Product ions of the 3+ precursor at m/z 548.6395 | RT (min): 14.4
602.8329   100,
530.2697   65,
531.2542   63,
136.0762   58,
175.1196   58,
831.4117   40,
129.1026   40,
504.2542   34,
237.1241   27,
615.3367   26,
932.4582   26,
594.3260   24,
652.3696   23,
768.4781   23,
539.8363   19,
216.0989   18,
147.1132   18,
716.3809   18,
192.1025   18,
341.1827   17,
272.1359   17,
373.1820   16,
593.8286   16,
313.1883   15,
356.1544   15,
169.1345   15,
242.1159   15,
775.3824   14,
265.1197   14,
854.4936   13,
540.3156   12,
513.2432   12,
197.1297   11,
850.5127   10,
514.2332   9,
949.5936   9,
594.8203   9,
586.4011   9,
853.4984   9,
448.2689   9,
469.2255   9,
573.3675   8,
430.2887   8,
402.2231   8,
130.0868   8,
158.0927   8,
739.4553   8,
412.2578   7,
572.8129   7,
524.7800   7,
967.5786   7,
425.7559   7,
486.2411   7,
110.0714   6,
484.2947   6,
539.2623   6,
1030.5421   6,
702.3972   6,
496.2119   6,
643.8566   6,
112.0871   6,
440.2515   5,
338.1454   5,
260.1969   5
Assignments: 175.1196: y1 +R | 430.2887: y3 +VR | 448.2689: y7++ | 602.8329: y10++ +PPD | 652.3696: y11++ +V | 242.1159: b3 +SGP | 341.1827: b4 +V | 440.2515: b5 +V | 158.0927: y1-NH3 | 593.8286: y10-H2O++ | 594.3260: y10-NH3++ | 643.8566: y11-NH3++ | 313.1883: a4 | 412.2578: a5 | 112.0871: imm. R-NH3
Shortlist:
* SGPVVPPDRPPDVRR (strong, 90%)
Calculated mass: 1642.8903 Da
Precursor error: +3.8 ppm
Explained intensity: 28%
Cleavages seen: 6 of 14
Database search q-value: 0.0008
Neutral mass: 1642.897 Da
Residues whose order the peaks leave open: S1-P3, P6-D8, R9-D12, V13-R14

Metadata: Species: Desulfofundulus sp. TPOSR. Conditions of this sample: strain: TPOSR (DSM 110707); genome: GCF_011393055.1; material: cells; treatment: lactate (20 mM) as electron donor; time: mid-exponential phase. Digestion of the proteins employed trypsin. Fragmentation was carried out by HCD, with Orbitrap Exploris 480 as the instrument.